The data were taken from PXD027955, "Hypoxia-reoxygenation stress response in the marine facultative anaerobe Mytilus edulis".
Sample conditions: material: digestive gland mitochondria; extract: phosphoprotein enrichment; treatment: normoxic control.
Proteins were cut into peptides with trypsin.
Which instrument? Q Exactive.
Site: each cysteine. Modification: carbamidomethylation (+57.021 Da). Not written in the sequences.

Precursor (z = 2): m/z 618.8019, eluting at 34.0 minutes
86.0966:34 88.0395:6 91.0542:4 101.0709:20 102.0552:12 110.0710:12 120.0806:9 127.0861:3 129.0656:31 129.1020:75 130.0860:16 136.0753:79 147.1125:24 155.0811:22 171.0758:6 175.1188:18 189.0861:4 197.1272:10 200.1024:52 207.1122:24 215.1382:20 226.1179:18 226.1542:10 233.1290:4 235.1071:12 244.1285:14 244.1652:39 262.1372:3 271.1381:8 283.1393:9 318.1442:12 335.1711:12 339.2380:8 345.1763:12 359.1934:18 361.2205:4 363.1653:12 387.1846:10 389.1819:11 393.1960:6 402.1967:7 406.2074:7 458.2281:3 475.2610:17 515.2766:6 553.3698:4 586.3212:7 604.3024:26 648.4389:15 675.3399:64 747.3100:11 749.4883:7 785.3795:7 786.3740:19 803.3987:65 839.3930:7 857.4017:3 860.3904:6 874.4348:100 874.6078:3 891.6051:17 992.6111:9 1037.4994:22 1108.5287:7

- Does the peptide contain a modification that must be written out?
  None.

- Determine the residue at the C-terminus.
  That is arginine (R).

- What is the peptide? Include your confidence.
  GAAYAQAENSVR (99%)

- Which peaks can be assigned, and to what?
  a2 at 101.0709; imm E at 102.0552; b2 at 129.0656; imm Y at 136.0753; y1 at 175.1188; b3 at 200.1024; internal-AY-CO at 207.1122; internal-AY at 235.1071; internal-AQA at 271.1381; a4 at 335.1711; y3 at 361.2205; b4 at 363.1653; y7-H2O++ at 393.1960; y4 at 475.2610; y5 at 604.3024; y6 at 675.3399; y7-NH3 at 786.3740; y7 at 803.3987; y8-NH3 at 857.4017; y8 at 874.4348; y9 at 1037.4994; y10 at 1108.5287

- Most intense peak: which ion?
  mz=874.4348; ion=y8; description=the last 8 residues (AQAENSVR), charge 1+

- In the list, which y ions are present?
  y1, y3, y4, y5, y6, y7, y8, y9 and y10.

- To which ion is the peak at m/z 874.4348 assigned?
  The ion observed at m/z 874.4348 is y8. It represents the last 8 residues (AQAENSVR), charge 1+.